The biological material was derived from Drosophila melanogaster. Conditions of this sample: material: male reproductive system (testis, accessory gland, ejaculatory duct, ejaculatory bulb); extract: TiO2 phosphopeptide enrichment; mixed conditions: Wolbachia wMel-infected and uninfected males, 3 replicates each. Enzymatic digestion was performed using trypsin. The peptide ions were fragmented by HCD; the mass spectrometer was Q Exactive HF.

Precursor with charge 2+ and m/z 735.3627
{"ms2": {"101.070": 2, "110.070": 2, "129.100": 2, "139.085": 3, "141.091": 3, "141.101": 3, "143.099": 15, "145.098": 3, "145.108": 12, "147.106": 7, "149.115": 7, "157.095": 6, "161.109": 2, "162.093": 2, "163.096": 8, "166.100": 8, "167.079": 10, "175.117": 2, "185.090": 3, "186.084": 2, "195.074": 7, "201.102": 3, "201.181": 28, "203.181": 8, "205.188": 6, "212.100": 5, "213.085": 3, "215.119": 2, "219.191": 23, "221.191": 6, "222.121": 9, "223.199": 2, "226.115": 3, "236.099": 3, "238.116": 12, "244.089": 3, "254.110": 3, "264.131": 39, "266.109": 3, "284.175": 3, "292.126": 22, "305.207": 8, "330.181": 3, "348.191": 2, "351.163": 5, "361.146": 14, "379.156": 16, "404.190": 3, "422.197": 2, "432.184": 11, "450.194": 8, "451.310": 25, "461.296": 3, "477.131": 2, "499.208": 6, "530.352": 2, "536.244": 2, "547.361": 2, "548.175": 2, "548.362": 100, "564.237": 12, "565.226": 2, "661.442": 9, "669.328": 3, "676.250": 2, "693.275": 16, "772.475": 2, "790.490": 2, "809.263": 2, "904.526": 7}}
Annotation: 101.07 is imm. Q, 422.20 is a3, 432.18 is b3-H2O, 450.19 is b3, 451.31 is y1, 548.36 is y2, 676.25 is b5-NH3, 693.28 is b5
Rank 1: (ac)-T(ph)ILQDNDPK(itraq8)
Chance of being right: 90%
Elemental formula: C53[13C]7H101N15[15N]O24P; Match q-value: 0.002; Precursor neutral mass: 1468.711 Da